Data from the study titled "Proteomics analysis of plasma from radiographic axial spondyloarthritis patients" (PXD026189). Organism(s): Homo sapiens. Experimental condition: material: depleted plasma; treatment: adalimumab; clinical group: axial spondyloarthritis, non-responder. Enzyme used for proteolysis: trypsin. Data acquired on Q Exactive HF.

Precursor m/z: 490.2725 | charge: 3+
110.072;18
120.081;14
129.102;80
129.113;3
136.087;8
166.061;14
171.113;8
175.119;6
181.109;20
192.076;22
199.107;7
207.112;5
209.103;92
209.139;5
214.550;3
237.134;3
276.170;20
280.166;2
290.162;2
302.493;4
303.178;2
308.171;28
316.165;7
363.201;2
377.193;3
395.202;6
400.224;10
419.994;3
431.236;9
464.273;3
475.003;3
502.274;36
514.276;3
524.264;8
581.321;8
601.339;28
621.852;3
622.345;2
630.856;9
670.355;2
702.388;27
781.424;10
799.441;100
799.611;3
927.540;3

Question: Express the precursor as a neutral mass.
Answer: 1467.796 Da = 3 × (m/z − 1.00728).

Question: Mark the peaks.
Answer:
- 175.12: y1
- 303.18: y2
- 431.24: y3
- 502.27: y4
- 601.34: y5
- 702.39: y6
- 799.44: y7
- 400.22: y7 2+
- 927.54: y8
- 464.27: y8 2+
- 581.32: y10 2+
- 630.86: y11 2+
- 209.10: b2
- 308.17: b3
- 395.20: b4
- 781.42: y7-H2O
- 621.85: y11-H2O 2+
- 622.35: y11-NH3 2+
- 290.16: b3-H2O
- 377.19: b4-H2O
- 524.26: b5-H2O
- 181.11: a2
- 171.11: internal VA
- 199.11: internal PT
- 209.14: internal HV-CO
- 237.13: internal HV
- 276.17: internal FK
- 363.20: internal SFK
- 110.07: imm H
- 120.08: imm F
- 129.11: imm R

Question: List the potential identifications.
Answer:
* AHVSFKPTVAQQR	confident

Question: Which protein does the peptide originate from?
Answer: Inter-alpha-trypsin inhibitor heavy chain H2 (ITIH2, P19823), residues 247 to 259.

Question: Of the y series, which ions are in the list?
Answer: y1, y2, y3, y4, y5, y6, y7, y8, y10 and y11.

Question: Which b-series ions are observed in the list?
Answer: b2, b3 and b4.

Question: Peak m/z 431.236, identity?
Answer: m/z 431.236 is y3: the last 3 residues (QQR), charge 1+.